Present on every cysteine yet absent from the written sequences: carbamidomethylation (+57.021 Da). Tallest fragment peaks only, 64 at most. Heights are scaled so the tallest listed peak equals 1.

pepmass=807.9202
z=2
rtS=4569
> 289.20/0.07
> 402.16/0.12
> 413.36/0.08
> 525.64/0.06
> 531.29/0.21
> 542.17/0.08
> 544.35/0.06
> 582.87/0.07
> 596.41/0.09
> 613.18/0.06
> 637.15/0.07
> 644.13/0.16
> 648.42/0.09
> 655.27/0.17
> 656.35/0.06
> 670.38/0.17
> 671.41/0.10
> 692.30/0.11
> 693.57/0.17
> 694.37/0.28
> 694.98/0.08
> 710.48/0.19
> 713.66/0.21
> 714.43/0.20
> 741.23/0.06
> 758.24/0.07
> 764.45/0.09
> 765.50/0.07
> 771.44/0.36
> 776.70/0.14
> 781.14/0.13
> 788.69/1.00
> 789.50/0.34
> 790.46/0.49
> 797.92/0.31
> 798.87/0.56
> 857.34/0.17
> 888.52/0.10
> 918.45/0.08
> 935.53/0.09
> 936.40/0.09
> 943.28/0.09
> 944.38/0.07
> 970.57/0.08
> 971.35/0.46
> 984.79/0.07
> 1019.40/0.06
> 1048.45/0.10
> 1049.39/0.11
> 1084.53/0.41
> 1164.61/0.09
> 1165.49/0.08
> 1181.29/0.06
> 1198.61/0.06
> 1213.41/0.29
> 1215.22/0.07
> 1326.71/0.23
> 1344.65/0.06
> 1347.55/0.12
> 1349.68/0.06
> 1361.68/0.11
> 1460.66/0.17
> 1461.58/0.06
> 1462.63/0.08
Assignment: CQLEINFNTLQTK(+6.02) (99%)
Monoisotopic mass: 1613.8179 Da | Share of listed intensity explained: 35% | Measured neutral mass: 1613.826 Da | Order not shown by the fragments: C1-Q2, T9-Q11
Ions assigned: 289.20 b2, 402.16 b3, 531.29 b4, 596.41 y5, 644.13 b5, 692.30 y6-H2O, 710.48 y6, 741.23 b6-NH3, 758.24 b6, 798.87 precursor-H2O++, 857.34 y7, 971.35 y8, 1019.40 b8, 1084.53 y9, 1213.41 y10, 1326.71 y11, 1344.65 b11-NH3, 1361.68 b11, 1462.63 b12

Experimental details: The sample comes from Mus musculus. The sample: strain: TtT/GF; material: cultured cells; silac mix: vehicle (light) and SB431542 TGFβ receptor I inhibitor (heavy); fraction: fraction 10. Protease used: trypsin. Run on LTQ Orbitrap. Fragments were measured at unit resolution, so match them within 0.5 m/z.